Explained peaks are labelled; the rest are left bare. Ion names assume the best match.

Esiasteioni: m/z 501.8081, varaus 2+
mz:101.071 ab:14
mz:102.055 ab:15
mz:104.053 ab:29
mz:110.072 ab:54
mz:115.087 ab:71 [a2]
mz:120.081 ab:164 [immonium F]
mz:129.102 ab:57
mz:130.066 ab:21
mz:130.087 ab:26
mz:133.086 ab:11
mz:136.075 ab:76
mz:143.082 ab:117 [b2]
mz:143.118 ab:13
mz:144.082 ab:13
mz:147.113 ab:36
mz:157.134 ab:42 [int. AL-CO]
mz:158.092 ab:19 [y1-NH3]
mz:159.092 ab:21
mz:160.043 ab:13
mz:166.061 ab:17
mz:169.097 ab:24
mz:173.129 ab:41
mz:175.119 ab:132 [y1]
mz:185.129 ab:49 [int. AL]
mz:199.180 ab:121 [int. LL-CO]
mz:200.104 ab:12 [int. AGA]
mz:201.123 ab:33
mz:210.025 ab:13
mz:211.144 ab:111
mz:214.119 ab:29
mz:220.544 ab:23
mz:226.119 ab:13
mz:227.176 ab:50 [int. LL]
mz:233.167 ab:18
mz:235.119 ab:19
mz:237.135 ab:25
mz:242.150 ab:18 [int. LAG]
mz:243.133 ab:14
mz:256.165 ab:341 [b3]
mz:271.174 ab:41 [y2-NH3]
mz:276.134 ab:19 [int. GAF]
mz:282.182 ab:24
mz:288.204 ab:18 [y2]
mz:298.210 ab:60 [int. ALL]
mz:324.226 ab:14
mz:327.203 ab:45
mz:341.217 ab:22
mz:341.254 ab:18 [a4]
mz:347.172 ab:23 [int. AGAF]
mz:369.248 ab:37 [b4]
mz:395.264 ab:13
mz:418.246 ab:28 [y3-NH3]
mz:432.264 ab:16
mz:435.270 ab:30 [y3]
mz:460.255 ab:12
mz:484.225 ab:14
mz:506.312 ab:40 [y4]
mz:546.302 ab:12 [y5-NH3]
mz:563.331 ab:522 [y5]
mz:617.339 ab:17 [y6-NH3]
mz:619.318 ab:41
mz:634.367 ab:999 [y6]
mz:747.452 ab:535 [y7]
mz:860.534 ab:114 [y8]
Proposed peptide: AALLAGAFIR 99%
Modifications: none
Chemical formula: C47H79N13O11
Monoisotopic mass: 1001.6022 Da
Share of listed intensity explained: 79%
Bond coverage: 8 of 9
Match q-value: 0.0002
Measured neutral mass: 1001.602 Da

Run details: Peptides were generated by digestion with trypsin. These are deconvoluted peaks, so an ion of higher charge, the precursor included, can appear at its 1+ m/z.